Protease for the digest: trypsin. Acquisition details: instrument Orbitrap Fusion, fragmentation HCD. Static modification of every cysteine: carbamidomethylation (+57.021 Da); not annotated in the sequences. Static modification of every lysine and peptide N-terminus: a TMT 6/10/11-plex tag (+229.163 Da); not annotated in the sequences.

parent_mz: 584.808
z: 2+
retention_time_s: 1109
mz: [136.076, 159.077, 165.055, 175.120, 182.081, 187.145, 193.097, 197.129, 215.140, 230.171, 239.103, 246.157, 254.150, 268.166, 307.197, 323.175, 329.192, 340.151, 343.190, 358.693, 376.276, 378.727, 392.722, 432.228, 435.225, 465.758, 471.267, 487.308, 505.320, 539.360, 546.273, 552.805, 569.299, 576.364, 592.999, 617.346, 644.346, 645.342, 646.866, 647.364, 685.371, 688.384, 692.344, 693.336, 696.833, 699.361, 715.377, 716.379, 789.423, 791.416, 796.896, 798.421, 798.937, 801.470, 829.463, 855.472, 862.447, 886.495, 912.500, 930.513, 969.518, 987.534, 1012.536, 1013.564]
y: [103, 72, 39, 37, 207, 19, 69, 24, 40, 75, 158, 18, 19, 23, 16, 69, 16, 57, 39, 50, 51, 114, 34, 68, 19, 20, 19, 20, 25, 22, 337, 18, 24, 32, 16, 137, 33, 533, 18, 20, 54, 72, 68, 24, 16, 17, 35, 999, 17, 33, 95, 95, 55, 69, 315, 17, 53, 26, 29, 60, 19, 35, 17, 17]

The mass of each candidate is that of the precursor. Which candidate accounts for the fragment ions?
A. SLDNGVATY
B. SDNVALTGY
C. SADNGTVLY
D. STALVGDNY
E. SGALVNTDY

Choose B, SDNVALTGY.

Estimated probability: 99%
Identified fragments: {"182.08": "y1", "239.10": "y2", "340.15": "y3", "432.23": "b2", "546.27": "b3", "645.34": "b4", "716.38": "b5", "829.46": "b6", "930.51": "b7", "987.53": "b8", "435.23": "y4-H2O", "912.50": "b7-H2O", "969.52": "b8-H2O", "617.35": "a4", "688.38": "a5", "801.47": "a6", "159.08": "internal TG", "187.15": "internal LT-CO", "197.13": "internal LT-H2O", "215.14": "internal LT", "136.08": "imm Y", "230.17": "cleaved tag"}